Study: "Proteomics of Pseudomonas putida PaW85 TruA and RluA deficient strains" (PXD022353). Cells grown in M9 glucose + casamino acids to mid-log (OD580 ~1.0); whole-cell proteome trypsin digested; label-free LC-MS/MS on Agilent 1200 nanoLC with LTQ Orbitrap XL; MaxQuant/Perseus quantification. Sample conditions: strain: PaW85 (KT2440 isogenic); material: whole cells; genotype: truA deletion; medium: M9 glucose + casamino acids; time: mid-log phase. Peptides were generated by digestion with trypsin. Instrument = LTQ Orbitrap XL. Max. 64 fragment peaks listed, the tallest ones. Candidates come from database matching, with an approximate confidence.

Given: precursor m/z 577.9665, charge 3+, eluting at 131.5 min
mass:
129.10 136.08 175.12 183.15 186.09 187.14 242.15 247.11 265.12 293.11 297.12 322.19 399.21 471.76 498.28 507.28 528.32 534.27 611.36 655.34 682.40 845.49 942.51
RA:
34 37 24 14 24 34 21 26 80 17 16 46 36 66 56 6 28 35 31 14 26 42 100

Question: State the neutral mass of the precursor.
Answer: Multiplying (m/z − 1.00728) by 3 gives a neutral mass of 1730.878 Da.

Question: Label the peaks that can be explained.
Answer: 175.12 (y(1) +R), 399.21 (y(3) +SH), 498.28 (y(4) +V), 611.36 (y(5) +L), 682.40 (y(6) +A), 942.51 (y(8) +PY), 471.76 (y(8)^2), 507.28 (y(9)^2 +A), 293.11 (b(2) +EY), 655.34 (y(12)-NH3^2), 265.12 (a(2)), 186.09 (int(AN)), 242.15 (int(LQ)), 136.08 (immonium Y)

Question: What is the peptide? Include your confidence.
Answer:
#1 EYLQANAPYALVSHR (confidence 0.99)

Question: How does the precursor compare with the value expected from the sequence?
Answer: Expected m/z 577.9653; deviation +2.1 ppm.

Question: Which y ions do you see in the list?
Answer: y1, y3, y4, y5, y6, y8 and y9.

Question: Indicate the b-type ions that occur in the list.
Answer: b2.